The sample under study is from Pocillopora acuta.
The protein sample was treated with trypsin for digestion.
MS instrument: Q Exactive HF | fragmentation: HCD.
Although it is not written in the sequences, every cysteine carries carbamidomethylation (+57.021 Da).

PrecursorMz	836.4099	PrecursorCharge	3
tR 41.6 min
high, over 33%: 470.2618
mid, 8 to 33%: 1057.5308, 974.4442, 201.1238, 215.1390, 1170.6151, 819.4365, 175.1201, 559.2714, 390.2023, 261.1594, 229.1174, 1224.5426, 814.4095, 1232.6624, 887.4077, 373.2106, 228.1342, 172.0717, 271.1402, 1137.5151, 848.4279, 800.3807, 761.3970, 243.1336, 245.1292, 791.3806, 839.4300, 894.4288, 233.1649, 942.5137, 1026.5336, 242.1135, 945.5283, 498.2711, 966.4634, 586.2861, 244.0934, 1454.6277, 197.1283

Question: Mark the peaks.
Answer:
y3 +PEK: 373.2106
y4 +P: 470.2618
y7 +SQD: 800.3807
y8 +S: 887.4077
y9 +S: 974.4442
y10 +Y: 1137.5151
y11 +S: 1224.5426
y13 +TE: 1454.6277
b2 +GN: 172.0717
b3 +V: 271.1402
b5 +QV: 498.2711

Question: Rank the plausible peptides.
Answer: GNVQVVLPFVTESYSSSQDPPEK (confidence 0.90)

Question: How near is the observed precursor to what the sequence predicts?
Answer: We calculate m/z 836.4149, so the error is -5.9 ppm.

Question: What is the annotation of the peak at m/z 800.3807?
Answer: The peak at m/z 800.3807 belongs to y7, i.e. the last 7 residues (SQDPPEK), charge 1+.

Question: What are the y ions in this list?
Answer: y3, y4, y7, y8, y9, y10, y11 and y13.

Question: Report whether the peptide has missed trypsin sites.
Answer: There are none.